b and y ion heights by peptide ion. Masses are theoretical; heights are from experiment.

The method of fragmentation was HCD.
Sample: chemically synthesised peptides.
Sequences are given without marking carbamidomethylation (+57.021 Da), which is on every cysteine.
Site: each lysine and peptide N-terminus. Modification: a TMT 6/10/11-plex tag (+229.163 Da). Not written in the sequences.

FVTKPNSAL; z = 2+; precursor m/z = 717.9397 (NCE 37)
peak 132.102 I=1 "y(1)"; peak 203.139 I=2 "y(2)"; peak 377.239 I=100 "b(1)"; peak 404.214 I=1 "y(4)"
peak 467.810 I=97 "b(4)++"; peak 476.307 I=55 "b(2)"; peak 501.267 I=29 "y(5)"; peak 516.336 I=3 "b(5)++"
peak 573.358 I=45 "b(6)++"; peak 577.355 I=27 "b(3)"; peak 616.874 I=52 "b(7)++"; peak 652.392 I=36 "b(8)++"
peak 858.525 I=15 "y(6)"; peak 934.613 I=8 "b(4)"; peak 959.572 I=22 "y(7)"; peak 1058.641 I=20 "y(8)"

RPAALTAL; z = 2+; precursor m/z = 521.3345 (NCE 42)
peak 132.102 I=79 "y(1)"; peak 203.139 I=60 "y(2)"; peak 304.187 I=5 "y(3)"; peak 313.203 I=79 "b(4)++"
peak 369.745 I=78 "b(5)++"; peak 386.271 I=46 "b(1)"; peak 420.269 I=100 "b(6)++"; peak 455.787 I=30 "b(7)++"
peak 483.324 I=3 "b(2)"; peak 554.361 I=10 "b(3)"; peak 625.398 I=36 "b(4)"; peak 738.482 I=20 "b(5)"
peak 839.530 I=14 "b(6)"; peak 910.567 I=3 "b(7)"

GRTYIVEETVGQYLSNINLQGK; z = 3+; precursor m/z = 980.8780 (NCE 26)
peak 376.276 I=50 "y(1)"; peak 561.356 I=50 "y(3)"; peak 781.922 I=50 "b(12)++"; peak 782.438 I=50 "y(12)++"
peak 788.483 I=50 "y(5)"; peak 863.454 I=100 "b(13)++"; peak 919.996 I=50 "b(14)++"; peak 963.512 I=50 "b(15)++"
peak 1077.076 I=50 "b(17)++"

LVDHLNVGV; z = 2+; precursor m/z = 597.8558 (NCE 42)
peak 175.108 I=2 "y(2)"; peak 274.176 I=1 "y(3)"; peak 343.254 I=10 "b(1)"; peak 347.708 I=86 "b(4)++"
peak 404.250 I=12 "b(5)++"; peak 442.323 I=8 "b(2)"; peak 461.271 I=22 "b(6)++"; peak 557.350 I=100 "b(3)"
peak 694.409 I=33 "b(4)"; peak 807.493 I=1 "b(5)"

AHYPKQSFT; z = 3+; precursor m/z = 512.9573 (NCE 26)
peak 120.066 I=7 "y(1)"; peak 219.637 I=9 "b(2)++"; peak 267.134 I=15 "y(2)"; peak 301.168 I=22 "b(3)++"
peak 301.207 I=8 "b(1)"; peak 438.266 I=100 "b(2)"; peak 468.771 I=33 "y(6)++"; peak 528.324 I=59 "b(5)++"
peak 550.303 I=28 "y(7)++"; peak 592.353 I=33 "b(6)++"; peak 601.330 I=53 "b(3)"; peak 635.869 I=31 "b(7)++"
peak 709.403 I=15 "b(8)++"; peak 839.482 I=7 "y(5)"; peak 936.535 I=58 "y(6)"

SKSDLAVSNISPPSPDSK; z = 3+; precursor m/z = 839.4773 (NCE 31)
peak 338.197 I=5 "y(4)++"; peak 376.276 I=5 "y(1)"; peak 381.713 I=2 "y(5)++"; peak 430.240 I=5 "y(6)++"
peak 438.763 I=13 "b(4)++"; peak 463.308 I=14 "y(2)"; peak 478.766 I=100 "y(7)++"; peak 495.305 I=4 "b(5)++"
peak 522.282 I=7 "y(8)++"; peak 530.824 I=14 "b(6)++"; peak 578.335 I=2 "y(3)"; peak 580.358 I=19 "b(7)++"
peak 623.874 I=14 "b(8)++"; peak 675.387 I=19 "y(4)"; peak 680.895 I=58 "b(9)++"; peak 737.438 I=39 "b(10)++"
peak 762.419 I=8 "y(5)"; peak 780.953 I=55 "b(11)++"; peak 820.956 I=1 "y(14)++"; peak 829.480 I=3 "b(12)++"
peak 859.472 I=30 "y(6)"; peak 876.519 I=5 "b(4)"; peak 921.522 I=1 "b(14)++"; peak 956.525 I=62 "y(7)"
peak 989.603 I=2 "b(5)"; peak 1043.557 I=29 "y(8)"; peak 1060.640 I=6 "b(6)"; peak 1156.641 I=2 "y(9)"
peak 1159.709 I=7 "b(7)"; peak 1246.741 I=3 "b(8)"; peak 1270.684 I=2 "y(10)"; peak 1357.716 I=3 "y(11)"
peak 1360.784 I=8 "b(9)"; peak 1473.868 I=8 "b(10)"; peak 1560.900 I=16 "b(11)"

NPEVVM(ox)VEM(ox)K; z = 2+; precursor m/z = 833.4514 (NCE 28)
peak 344.213 I=100 "b(1)"; peak 376.276 I=11 "y(1)"; peak 441.266 I=2 "b(2)"; peak 523.311 I=9 "y(2)"
peak 570.308 I=16 "b(3)"; peak 652.354 I=7 "y(3)"; peak 661.849 I=12 "y(9)++"; peak 669.377 I=18 "b(4)"
peak 751.422 I=5 "y(4)"; peak 768.445 I=14 "b(5)"; peak 898.458 I=3 "y(5)"; peak 915.481 I=2 "b(6)"
peak 997.526 I=3 "y(6)"; peak 1014.549 I=2 "b(7)"; peak 1096.594 I=2 "y(7)"; peak 1143.592 I=2 "b(8)"
peak 1322.690 I=4 "y(9)"

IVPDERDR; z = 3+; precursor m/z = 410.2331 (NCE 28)
peak 175.119 I=9 "y(1)"; peak 223.627 I=7 "y(3)++"; peak 288.148 I=100 "y(4)++"; peak 290.146 I=4 "y(2)"
peak 343.254 I=15 "b(1)"; peak 394.188 I=3 "y(6)++"; peak 442.323 I=17 "b(2)"; peak 443.723 I=2 "y(7)++"
peak 527.790 I=3 "b(7)++"; peak 654.402 I=32 "b(4)"; peak 787.369 I=1 "y(6)"

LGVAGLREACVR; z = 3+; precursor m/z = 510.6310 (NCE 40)
peak 175.119 I=100 "y(1)"; peak 274.187 I=14 "y(2)"; peak 343.254 I=23 "b(1)"; peak 395.703 I=4 "y(6)++"
peak 400.276 I=66 "b(2)"; peak 434.218 I=16 "y(3)"; peak 448.798 I=15 "b(7)++"; peak 452.245 I=3 "y(7)++"
peak 480.756 I=6 "y(8)++"; peak 499.344 I=96 "b(3)"; peak 505.255 I=55 "y(4)"; peak 513.319 I=21 "b(8)++"
peak 516.274 I=7 "y(9)++"; peak 548.837 I=31 "b(9)++"; peak 565.809 I=5 "y(10)++"; peak 570.381 I=42 "b(4)"
peak 594.319 I=39 "y(11)++"; peak 627.403 I=84 "b(5)"; peak 628.853 I=44 "b(10)++"; peak 634.298 I=62 "y(5)"
peak 678.387 I=16 "b(11)++"; peak 740.487 I=12 "b(6)"; peak 1031.542 I=6 "y(9)"

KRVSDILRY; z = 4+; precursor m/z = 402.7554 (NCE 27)
peak 182.081 I=4 "y(1)"; peak 248.515 I=7 "b(2)+++"; peak 281.537 I=1 "b(3)+++"; peak 310.548 I=2 "b(4)+++"
peak 338.182 I=7 "y(2)"; peak 348.890 I=100 "b(5)+++"; peak 386.585 I=7 "b(6)+++"; peak 424.280 I=8 "b(7)+++"
peak 451.266 I=34 "y(3)"; peak 522.832 I=10 "b(5)++"; peak 564.350 I=48 "y(4)"; peak 579.374 I=6 "b(6)++"
peak 635.916 I=3 "b(7)++"; peak 679.377 I=8 "y(5)"; peak 766.409 I=6 "y(6)"; peak 865.478 I=2 "y(7)"

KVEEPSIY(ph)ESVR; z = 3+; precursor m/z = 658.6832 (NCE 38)
peak 175.119 I=68 "y(1)"; peak 274.187 I=14 "y(2)"; peak 294.218 I=27 "b(1)++"; peak 343.752 I=18 "b(2)++"
peak 361.219 I=29 "y(3)"; peak 408.273 I=84 "b(3)++"; peak 423.691 I=3 "y(6)++"; peak 472.794 I=100 "b(4)++"
peak 490.262 I=7 "y(4)"; peak 515.734 I=18 "y(8)++"; peak 521.321 I=17 "b(5)++"; peak 564.837 I=53 "b(6)++"
peak 587.428 I=10 "b(1)"; peak 621.379 I=49 "b(7)++"; peak 686.497 I=4 "b(2)"; peak 733.292 I=12 "y(5)"
peak 742.894 I=25 "b(8)++"; peak 807.415 I=17 "b(9)++"; peak 815.539 I=9 "b(3)"; peak 846.376 I=9 "y(6)"
peak 850.931 I=10 "b(10)++"; peak 900.465 I=17 "b(11)++"; peak 933.408 I=15 "y(7)"; peak 944.582 I=15 "b(4)"
peak 1030.460 I=40 "y(8)"; peak 1128.667 I=2 "b(6)"; peak 1159.503 I=2 "y(9)"; peak 1288.546 I=2 "y(10)"
peak 1387.614 I=5 "y(11)"

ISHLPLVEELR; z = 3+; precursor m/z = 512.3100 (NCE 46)
peak 175.119 I=29 "y(1)"; peak 284.176 I=10 "b(3)++"; peak 288.203 I=35 "y(2)"; peak 340.718 I=2 "b(4)++"
peak 343.254 I=47 "b(1)"; peak 417.246 I=12 "y(3)"; peak 430.286 I=100 "b(2)"; peak 546.288 I=13 "y(4)"
peak 567.345 I=46 "b(3)"; peak 645.357 I=31 "y(5)"; peak 680.429 I=5 "b(4)"; peak 758.441 I=22 "y(6)"
peak 855.493 I=24 "y(7)"

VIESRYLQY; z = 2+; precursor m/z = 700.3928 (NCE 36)
peak 182.081 I=13 "y(1)"; peak 310.140 I=16 "y(2)"; peak 329.239 I=100 "b(1)"; peak 407.753 I=69 "b(5)++"
peak 423.224 I=3 "y(3)"; peak 442.323 I=57 "b(2)"; peak 489.285 I=17 "b(6)++"; peak 545.827 I=30 "b(7)++"
peak 571.365 I=90 "b(3)"; peak 586.287 I=2 "y(4)"; peak 609.856 I=53 "b(8)++"; peak 658.397 I=20 "b(4)"
peak 742.388 I=7 "y(5)"; peak 814.498 I=3 "b(5)"; peak 829.420 I=80 "y(6)"; peak 958.463 I=23 "y(7)"
peak 977.562 I=1 "b(6)"; peak 1071.547 I=73 "y(8)"; peak 1090.646 I=3 "b(7)"; peak 1218.704 I=1 "b(8)"

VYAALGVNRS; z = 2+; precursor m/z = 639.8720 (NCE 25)
peak 262.151 I=3 "y(2)"; peak 329.239 I=100 "b(1)"; peak 376.194 I=4 "y(3)"; peak 475.262 I=2 "y(4)"
peak 492.302 I=18 "b(2)"; peak 532.284 I=13 "y(5)"; peak 563.339 I=16 "b(3)"; peak 587.351 I=73 "b(9)++"
peak 634.376 I=11 "b(4)"; peak 645.368 I=6 "y(6)"; peak 716.405 I=8 "y(7)"; peak 747.460 I=14 "b(5)"
peak 787.442 I=10 "y(8)"; peak 903.550 I=8 "b(7)"; peak 950.505 I=35 "y(9)"; peak 1017.593 I=2 "b(8)"